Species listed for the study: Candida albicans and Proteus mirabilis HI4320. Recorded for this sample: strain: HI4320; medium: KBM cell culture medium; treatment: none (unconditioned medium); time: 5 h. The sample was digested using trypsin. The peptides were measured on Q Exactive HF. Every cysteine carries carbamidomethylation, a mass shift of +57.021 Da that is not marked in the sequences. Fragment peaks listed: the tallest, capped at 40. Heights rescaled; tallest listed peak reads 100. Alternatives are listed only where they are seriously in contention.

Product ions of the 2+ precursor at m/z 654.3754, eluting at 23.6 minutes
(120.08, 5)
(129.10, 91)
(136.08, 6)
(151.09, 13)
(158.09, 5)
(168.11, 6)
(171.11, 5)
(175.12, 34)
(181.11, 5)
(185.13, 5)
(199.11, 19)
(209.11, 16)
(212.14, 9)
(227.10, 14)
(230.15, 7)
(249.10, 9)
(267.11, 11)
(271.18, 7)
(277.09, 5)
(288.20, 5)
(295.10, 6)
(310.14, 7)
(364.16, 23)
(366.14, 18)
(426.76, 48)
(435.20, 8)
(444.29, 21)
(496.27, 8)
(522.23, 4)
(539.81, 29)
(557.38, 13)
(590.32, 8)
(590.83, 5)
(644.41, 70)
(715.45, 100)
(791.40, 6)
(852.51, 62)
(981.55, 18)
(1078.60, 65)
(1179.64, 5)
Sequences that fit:
  KTPEHASLGVLR, high
PTMs: none
Chemical formula: C57H98N18O17
Monoisotopic mass: 1306.7357 Da
Error: +0.4 ppm
Matched intensity: 74%
Protein: N-acetylmuramoyl-L-alanine amidase (amiB, B4F202)
Fragment ions: {"158.09": "y1-NH3", "171.11": "internal LG", "175.12": "y1", "199.11": "internal TP", "212.14": "b2-H2O", "227.10": "internal PE", "230.15": "b2", "249.10": "internal EH-H2O", "267.11": "internal EH", "271.18": "y2-NH3", "288.20": "y2", "364.16": "internal PEH", "426.76": "y8++", "435.20": "internal PEHA", "444.29": "y4", "522.23": "internal PEHAS", "539.81": "y10++", "557.38": "y5", "644.41": "y6", "715.45": "y7", "852.51": "y8", "981.55": "y9", "1078.60": "y10", "1179.64": "y11"}